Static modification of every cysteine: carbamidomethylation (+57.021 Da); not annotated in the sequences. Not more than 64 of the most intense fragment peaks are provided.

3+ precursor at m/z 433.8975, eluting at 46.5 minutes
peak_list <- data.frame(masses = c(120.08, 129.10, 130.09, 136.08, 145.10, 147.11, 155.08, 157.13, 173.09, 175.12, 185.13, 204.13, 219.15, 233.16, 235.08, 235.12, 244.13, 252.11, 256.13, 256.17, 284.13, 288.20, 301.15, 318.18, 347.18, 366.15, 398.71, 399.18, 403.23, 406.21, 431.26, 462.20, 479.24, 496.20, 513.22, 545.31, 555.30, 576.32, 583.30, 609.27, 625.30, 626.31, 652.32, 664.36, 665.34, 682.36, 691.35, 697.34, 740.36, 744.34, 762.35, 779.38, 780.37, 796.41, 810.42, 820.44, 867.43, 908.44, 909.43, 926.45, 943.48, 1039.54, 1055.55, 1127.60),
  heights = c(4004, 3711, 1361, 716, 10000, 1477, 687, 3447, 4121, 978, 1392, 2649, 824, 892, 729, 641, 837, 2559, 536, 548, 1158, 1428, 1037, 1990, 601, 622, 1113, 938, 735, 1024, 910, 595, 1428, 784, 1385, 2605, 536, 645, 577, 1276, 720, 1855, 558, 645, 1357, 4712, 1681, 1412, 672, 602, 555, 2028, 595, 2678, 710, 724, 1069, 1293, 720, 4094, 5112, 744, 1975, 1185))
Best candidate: TAALFNHNINGK
Estimated confidence: near certain, 99%
Mods: none
Chemical formula: C57H90N18O17
Monoisotopic mass: 1298.6731 Da
Explained intensity: 68%
Backbone bonds with an ion: 10 of 11
Protein: Cytosol aminopeptidase (g.22067, A0A1B6F8M8)
Residues: 75-86
Order taken from the database: T1-A2
Marked peaks: 120.08 = imm(F), 129.10 = y1-H2O, 130.09 = y1-NH3, 145.10 = a2, 147.11 = y1, 155.08 = b2-H2O, 157.13 = internal-AL-CO, 173.09 = b2, 185.13 = internal-AL, 204.13 = y2, 244.13 = b3, 252.11 = internal-NH, 256.17 = internal-AAL, 301.15 = y3-NH3, 318.18 = y3, 366.15 = internal-NHN, 398.71 = y7(2+), 431.26 = y4, 479.24 = internal-NHNI, 513.22 = internal-FNHN, 545.31 = y5, 682.36 = y6, 779.38 = y7-NH3, 796.41 = y7, 926.45 = y8-NH3, 943.48 = y8, 1039.54 = y9-NH3, 1127.60 = y10

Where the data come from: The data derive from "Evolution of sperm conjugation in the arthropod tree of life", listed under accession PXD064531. Sample details: organism: Cuerna striata; material: spermatostyles (pooled from several males); extract: SDS-PAGE gel slice, in-gel tryptic digest; fraction: gel slice 4. Digestion: trypsin. Instrument used: Orbitrap Fusion Lumos.